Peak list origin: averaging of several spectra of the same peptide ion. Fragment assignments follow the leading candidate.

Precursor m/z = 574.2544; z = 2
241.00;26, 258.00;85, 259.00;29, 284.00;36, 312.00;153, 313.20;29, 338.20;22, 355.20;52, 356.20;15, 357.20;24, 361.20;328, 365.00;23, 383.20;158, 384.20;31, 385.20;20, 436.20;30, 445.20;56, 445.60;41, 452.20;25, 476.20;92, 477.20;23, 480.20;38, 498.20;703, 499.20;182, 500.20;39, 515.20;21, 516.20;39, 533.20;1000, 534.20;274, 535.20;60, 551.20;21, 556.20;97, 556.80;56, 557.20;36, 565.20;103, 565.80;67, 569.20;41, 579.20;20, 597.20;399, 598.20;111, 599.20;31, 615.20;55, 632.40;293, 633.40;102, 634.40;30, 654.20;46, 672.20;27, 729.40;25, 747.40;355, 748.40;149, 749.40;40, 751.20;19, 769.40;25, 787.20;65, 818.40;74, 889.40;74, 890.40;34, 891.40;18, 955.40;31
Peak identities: b2-H2O at 241.00; b3-H2O at 312.00; y2 at 361.20; b4-H2O at 383.20; b4-H2O+i at 384.20; y8^2 at 445.20; y3 at 476.20; y3+i at 477.20; b5-H2O at 498.20; b5-H2O+i at 499.20; y4-H2O at 515.20; y4 at 533.20; y4+i at 534.20; prec-H2O^2 at 565.20; b6-H2O at 597.20; b6-H2O+i at 598.20; b6 at 615.20; y5 at 632.40; y5+i at 633.40; b7-H2O at 654.20; b7 at 672.20; y6-H2O at 729.40; y6 at 747.40; y6+i at 748.40; b8 at 787.20; y7 at 818.40; y8 at 889.40; y8+i at 890.40; b9-H2O at 955.40
Assignment: EEAADVGDWR, probability 99%
Formula: C48H70N14O19; Explained intensity: 82%; Backbone bonds with an ion: 7 of 9; Stretches of unproven order: W9-R10

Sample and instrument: The sample is from Danio rerio. The method of fragmentation was CID. Expect fragment mass errors of up to 0.5 m/z.